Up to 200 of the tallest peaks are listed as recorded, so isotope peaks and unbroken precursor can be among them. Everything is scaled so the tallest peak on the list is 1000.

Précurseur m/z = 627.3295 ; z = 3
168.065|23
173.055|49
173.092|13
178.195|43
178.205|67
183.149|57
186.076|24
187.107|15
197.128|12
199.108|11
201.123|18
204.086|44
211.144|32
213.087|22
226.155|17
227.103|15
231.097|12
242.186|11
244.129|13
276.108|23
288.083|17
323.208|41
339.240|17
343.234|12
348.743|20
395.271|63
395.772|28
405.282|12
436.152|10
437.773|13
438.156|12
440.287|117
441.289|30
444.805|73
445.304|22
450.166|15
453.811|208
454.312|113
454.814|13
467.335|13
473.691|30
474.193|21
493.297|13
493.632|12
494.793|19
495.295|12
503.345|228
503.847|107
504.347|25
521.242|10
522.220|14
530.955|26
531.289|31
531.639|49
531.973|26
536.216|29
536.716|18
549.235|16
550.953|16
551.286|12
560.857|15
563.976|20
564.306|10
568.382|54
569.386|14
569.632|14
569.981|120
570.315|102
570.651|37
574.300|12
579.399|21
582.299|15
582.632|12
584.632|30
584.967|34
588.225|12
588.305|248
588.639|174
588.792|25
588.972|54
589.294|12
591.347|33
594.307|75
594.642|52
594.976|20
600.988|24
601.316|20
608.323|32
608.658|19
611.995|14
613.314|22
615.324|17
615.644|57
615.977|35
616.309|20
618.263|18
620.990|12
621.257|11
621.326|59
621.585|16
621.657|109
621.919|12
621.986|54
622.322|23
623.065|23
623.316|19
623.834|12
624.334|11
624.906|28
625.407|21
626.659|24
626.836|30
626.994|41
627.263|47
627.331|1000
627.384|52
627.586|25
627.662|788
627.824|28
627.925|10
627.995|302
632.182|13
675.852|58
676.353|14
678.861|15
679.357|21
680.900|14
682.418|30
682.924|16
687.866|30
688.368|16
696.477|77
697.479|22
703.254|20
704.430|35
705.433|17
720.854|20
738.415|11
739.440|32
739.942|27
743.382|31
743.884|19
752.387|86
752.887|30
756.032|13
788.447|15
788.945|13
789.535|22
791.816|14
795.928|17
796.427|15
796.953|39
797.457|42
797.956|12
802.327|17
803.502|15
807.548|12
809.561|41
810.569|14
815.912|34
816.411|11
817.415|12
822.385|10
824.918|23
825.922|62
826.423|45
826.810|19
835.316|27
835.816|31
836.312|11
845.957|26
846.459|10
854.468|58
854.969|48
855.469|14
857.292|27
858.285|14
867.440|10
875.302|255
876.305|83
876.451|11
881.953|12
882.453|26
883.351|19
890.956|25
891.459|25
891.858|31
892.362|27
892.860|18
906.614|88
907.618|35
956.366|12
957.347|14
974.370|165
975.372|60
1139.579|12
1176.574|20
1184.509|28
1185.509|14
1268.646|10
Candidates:
  GDDDNDKDVPIKKPPKV | 99%
Mods: none | Elemental formula: C81H134N22O29 | Calculated mass: 1878.9687 Da | Error: -1.1 ppm | Matched intensity: 62% | Stretches of unproven order: P15-K16
Assignments:
343.234: y3
440.287: y4
568.382: y5
696.477: y6
348.743: y6 2+
809.561: y7
405.282: y7 2+
906.614: y8
453.811: y8 2+
503.345: y9 2+
560.857: y10 2+
624.906: y11 2+
682.418: y12 2+
739.440: y13 2+
796.953: y14 2+
531.639: y14 3+
854.468: y15 2+
569.981: y15 3+
608.323: y16 3+
173.055: b2
288.083: b3
632.182: b6
875.302: b8
438.156: b8 2+
974.370: b9
536.216: b10 2+
1184.509: b11
720.854: b13 2+
881.953: b16 2+
788.447: y14-NH3 2+
845.957: y15-NH3 2+
857.292: b8-H2O
956.366: b9-H2O
957.347: b9-NH3
621.326: p-H2O 3+
621.657: p-NH3 3+
627.331: p 3+
183.149: int(PI-CO)
197.128: int(VP)
211.144: int(PI)
226.155: int(KP)
242.186: int(IK)
244.129: int(DK)
323.208: int(KPP)
339.240: int(PIK)
467.335: int(PIKK)
441.289: y4 iso1
454.312: y8 2+ iso1
454.814: y8 2+ iso2
503.847: y9 2+ iso1
504.347: y9 2+ iso2
531.973: y14 3+ iso1
536.716: b10 2+ iso1
569.386: y5 iso1
570.315: y15 3+ iso1
570.651: y15 3+ iso2
608.658: y16 3+ iso1
621.986: p-NH3 3+ iso1
622.322: p-NH3 3+ iso2
625.407: y11 2+ iso1
627.662: p 3+ iso1
627.995: p 3+ iso2
682.924: y12 2+ iso1
697.479: y6 iso1
739.942: y13 2+ iso1
788.945: y14-NH3 2+ iso1
797.457: y14 2+ iso1
797.956: y14 2+ iso2
810.569: y7 iso1
846.459: y15-NH3 2+ iso1
854.969: y15 2+ iso1
855.469: y15 2+ iso2
876.305: b8 iso1
907.618: y8 iso1
975.372: b9 iso1
1185.509: b11 iso1

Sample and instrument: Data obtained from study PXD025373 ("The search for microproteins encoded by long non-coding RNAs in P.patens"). Organism: Physcomitrium patens. Sample conditions: material: gametophore; extract: endogenous peptides. No protease was added before measurement. How were the spectra acquired? On Q Exactive HF, using HCD.